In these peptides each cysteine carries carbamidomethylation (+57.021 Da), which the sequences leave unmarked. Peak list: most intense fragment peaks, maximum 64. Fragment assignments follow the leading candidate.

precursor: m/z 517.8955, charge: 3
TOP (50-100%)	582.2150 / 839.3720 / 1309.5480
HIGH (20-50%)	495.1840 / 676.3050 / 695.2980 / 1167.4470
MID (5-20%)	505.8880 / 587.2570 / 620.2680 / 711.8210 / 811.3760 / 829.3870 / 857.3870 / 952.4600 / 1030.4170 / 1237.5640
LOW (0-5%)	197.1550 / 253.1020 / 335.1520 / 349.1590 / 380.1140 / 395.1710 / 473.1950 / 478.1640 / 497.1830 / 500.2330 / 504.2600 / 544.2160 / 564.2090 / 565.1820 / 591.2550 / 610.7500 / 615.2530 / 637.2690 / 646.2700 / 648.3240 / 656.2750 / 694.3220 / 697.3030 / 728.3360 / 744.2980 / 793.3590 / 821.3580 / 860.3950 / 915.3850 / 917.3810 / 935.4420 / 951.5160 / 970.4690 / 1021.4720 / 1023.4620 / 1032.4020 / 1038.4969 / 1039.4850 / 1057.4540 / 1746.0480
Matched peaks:
m/z 335.1520: y2
m/z 495.1840: y3
m/z 582.2150: y4
m/z 695.2980: y5
m/z 915.3850: y7
m/z 1030.4170: y8
m/z 1309.5480: y11
m/z 711.8210: y12 2+
m/z 694.3220: b7
m/z 857.3870: b8
m/z 970.4690: b9
m/z 564.2090: y4-H2O
m/z 565.1820: y4-NH3
m/z 610.7500: y10-H2O 2+
m/z 646.2700: y11-H2O 2+
m/z 504.2600: b5-H2O
m/z 676.3050: b7-H2O
m/z 839.3720: b8-H2O
m/z 952.4600: b9-H2O
m/z 1039.4850: b10-H2O
m/z 829.3870: a8
m/z 395.1710: AAHD internal
Match: ELAAHDGYLSCCR
Confidence in the match: very strong
Elemental formula: C63H98N20O22S2
Monoisotopic mass: 1550.6606 Da
Precursor error: +2.6 ppm
Matched intensity: 77%
Backbone bonds with an ion: 9 of 12
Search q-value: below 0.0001
Precursor neutral mass: 1550.665 Da
Order not fixed by the main ion series: A3-H5, C12-R13

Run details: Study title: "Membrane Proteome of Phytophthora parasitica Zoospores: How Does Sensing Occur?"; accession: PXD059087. The sample was obtained from Phytophthora nicotianae. Peptides were produced with trypsin as the protease. Mass spectrometer used: timsTOF Pro.